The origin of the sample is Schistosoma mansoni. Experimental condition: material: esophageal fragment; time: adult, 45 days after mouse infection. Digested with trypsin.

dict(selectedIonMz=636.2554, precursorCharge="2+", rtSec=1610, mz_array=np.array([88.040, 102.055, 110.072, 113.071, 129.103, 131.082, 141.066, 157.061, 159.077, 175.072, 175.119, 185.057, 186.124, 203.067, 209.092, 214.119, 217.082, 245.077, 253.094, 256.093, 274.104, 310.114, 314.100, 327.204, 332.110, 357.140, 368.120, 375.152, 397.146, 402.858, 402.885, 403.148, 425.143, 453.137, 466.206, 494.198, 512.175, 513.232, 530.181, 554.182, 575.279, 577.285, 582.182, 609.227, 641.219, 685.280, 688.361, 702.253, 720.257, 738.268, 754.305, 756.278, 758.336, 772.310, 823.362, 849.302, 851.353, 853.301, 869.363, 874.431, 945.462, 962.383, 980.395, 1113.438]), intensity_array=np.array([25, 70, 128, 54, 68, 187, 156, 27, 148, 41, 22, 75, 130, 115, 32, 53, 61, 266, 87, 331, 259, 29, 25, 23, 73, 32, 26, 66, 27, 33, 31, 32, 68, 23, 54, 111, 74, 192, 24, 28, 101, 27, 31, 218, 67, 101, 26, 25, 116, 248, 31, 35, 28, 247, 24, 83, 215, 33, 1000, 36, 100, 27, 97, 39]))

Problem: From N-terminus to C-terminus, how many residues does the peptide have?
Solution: A total of 12 residues.

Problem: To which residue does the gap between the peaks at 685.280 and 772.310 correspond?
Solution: Gap of 87.030 observed, consistent with residue mass 87.032 for serine (S).

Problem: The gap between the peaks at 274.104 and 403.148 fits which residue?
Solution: Gap of 129.044 observed, consistent with residue mass 129.043 for glutamate (E).

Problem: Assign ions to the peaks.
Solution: 513.232 -> y4; 685.280 -> y6; 772.310 -> y7; 869.363 -> y8; 1113.438 -> y10; 159.077 -> b2; 274.104 -> b3; 403.148 -> b4; 754.305 -> y7-H2O; 851.353 -> y8-H2O; 980.395 -> y9-H2O; 141.066 -> b2-H2O; 256.093 -> b3-H2O; 131.082 -> a2; 375.152 -> a4; 175.072 -> internal SD-CO; 185.057 -> internal SD-H2O; 203.067 -> internal SD; 217.082 -> internal DE-CO; 245.077 -> internal DE; 253.094 -> internal DH; 310.114 -> internal GDH; 314.100 -> internal SDE-H2O; 332.110 -> internal SDE; 357.140 -> internal PSGD; 368.120 -> internal DHD; 397.146 -> internal SGDH; 425.143 -> internal GDHD; 494.198 -> internal PSGDH; 609.227 -> internal PSGDHD; 88.040 -> immonium D; 102.055 -> immonium E; 110.072 -> immonium H

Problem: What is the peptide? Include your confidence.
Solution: {"ASDEPSGDHDEL": 0.99}

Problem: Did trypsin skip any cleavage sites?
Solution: No missed cleavages.

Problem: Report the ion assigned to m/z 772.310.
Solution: Identity of m/z 772.310: y7 - the last 7 residues (SGDHDEL), charge 1+.

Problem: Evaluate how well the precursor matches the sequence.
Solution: The theoretical m/z is 636.2548, which gives an error of +1.0 ppm.

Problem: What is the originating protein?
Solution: Calreticulin (Q06814), residues 382 to 393 (not unique: other genes encoding it, 1).